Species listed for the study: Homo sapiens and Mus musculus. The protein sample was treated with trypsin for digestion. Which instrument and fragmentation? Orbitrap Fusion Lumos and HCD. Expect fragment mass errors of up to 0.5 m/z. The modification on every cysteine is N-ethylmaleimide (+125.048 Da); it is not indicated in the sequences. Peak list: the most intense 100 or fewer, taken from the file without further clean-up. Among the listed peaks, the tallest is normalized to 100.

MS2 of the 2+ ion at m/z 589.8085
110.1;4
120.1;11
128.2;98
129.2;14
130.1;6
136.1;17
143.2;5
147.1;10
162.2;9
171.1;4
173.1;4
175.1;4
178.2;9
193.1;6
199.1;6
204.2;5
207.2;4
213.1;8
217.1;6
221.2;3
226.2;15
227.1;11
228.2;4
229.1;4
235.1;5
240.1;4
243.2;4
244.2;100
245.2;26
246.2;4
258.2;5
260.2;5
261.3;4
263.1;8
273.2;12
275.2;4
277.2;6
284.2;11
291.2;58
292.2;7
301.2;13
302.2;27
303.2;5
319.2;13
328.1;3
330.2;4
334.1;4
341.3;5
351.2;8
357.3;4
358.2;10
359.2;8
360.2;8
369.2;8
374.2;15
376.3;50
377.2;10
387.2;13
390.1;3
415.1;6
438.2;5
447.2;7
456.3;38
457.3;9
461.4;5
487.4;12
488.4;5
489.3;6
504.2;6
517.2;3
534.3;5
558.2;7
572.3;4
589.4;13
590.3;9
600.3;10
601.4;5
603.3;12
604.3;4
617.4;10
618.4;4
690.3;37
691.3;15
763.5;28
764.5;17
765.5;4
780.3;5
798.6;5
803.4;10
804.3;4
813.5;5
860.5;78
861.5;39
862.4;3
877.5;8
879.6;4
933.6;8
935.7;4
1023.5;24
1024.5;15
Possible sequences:
#1 [+42.0106]-IYGISFPDPK (prob. 80%)
Peak identities: 147.1 [y1]; 244.2 [y2]; 456.3 [y4]; 603.3 [y5]; 690.3 [y6]; 803.4 [y7]; 860.5 [y8]; 1023.5 [y9]; 319.2 [b2]; 376.3 [b3]; 489.3 [b4]; 226.2 [y2-H2O]; 341.3 [y3-H2O]; 438.2 [y4-H2O]; 301.2 [b2-H2O]; 358.2 [b3-H2O]; 128.2 [a1]; 291.2 [a2]; 461.4 [a4]; 302.2 [y5++ or b2-NH3]; 120.1 [Imm-F]; 136.1 [Imm-Y]; 377.2 [b3 isotope]; 457.3 [y4 isotope]; 604.3 [y5 isotope]; 691.3 [y6 isotope]; 804.3 [y7 isotope]; 861.5 [y8 isotope]; 1024.5 [y9 isotope]